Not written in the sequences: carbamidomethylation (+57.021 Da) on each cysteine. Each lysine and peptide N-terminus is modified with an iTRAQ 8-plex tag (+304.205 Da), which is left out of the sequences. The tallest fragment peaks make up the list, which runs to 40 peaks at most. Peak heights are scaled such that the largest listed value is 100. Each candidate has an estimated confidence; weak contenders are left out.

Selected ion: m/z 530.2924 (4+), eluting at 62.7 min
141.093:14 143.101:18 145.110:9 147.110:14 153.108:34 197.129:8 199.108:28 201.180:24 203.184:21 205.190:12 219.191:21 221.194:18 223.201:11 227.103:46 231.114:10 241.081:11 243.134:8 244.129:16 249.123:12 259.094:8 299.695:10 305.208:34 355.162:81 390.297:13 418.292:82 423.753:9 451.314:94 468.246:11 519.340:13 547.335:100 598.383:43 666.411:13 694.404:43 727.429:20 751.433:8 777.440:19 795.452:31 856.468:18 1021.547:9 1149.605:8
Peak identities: y1 = 451.314 | y2 = 598.383 | y2^2 = 299.695 | y3 = 727.429 | y4 = 856.468 | b1 = 418.292 | b2 = 547.335 | b3 = 694.404 | b4 = 795.452 | b6 = 1021.547 | b7 = 1149.605 | b4-H2O = 777.440 | a1 = 390.297 | a2 = 519.340 | a3 = 666.411 | TP internal = 199.108 | PE internal = 227.103 | IE internal = 243.134 | FT internal = 249.123 | PEQ internal = 355.162 | PEQI internal = 468.246
Leading candidate: IEFTPEQIEEFK
Match confidence: near certain
Modified residues: only the fixed ones; Theoretical neutral mass: 2117.1506 Da; Share of listed intensity explained: 70%; Cleavages seen: 10 of 11; Observed mass: 2117.140 Da; Residues whose order the peaks leave open: P5-E6

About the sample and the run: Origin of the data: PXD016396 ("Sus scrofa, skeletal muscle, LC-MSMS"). Sample: Sus scrofa domesticus. Experimental condition: run type: fraction series; strain: Duroc x Landrace x Large White crossbred; material: longissimus dorsi skeletal muscle; multiplexed diets: control (1.31% lysine), lysine deficiency (0.83% lysine), lysine rescue, pooled reference; fraction: 10. Protease: trypsin. Run on Orbitrap Fusion, fragmented with HCD.